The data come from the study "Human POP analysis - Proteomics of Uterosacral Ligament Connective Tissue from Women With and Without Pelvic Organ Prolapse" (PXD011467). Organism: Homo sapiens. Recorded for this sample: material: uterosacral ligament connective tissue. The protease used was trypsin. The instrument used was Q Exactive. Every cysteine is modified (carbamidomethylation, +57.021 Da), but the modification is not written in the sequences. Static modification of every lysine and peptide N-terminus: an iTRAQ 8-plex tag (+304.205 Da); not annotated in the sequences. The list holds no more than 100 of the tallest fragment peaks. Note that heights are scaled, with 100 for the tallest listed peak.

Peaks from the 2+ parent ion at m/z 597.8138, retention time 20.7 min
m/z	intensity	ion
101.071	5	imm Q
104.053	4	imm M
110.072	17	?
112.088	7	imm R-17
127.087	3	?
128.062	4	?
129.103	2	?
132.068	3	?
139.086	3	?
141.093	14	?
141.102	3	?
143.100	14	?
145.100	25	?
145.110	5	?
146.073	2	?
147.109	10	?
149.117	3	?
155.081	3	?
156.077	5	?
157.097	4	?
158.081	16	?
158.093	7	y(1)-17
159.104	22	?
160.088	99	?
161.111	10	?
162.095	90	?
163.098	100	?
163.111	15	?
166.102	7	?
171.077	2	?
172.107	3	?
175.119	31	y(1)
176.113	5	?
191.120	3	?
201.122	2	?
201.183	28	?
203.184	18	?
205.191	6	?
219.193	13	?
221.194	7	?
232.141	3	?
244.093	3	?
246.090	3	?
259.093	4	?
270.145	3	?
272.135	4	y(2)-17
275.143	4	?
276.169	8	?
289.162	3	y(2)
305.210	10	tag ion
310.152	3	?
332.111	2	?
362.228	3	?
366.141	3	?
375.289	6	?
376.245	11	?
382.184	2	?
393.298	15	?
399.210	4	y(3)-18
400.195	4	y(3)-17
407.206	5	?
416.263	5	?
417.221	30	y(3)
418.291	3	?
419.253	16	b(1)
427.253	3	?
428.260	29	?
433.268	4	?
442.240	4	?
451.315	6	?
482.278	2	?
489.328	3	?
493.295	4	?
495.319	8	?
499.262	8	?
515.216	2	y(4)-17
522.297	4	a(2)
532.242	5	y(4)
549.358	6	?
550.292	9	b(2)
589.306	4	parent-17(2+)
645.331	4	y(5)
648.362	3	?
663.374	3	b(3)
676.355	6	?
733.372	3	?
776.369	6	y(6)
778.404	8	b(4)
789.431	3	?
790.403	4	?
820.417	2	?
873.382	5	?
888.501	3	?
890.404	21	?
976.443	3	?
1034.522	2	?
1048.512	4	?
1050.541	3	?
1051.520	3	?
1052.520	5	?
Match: NMIDQNR [probable]
Modified residues: only the fixed ones | Calculated mass: 1193.6130 Da | Mass error: +0.1 ppm | Explained intensity: 18% | Bond coverage: 6 of 6 | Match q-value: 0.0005 | Neutral mass: 1193.613 Da | Specificity: one end was not made by the enzyme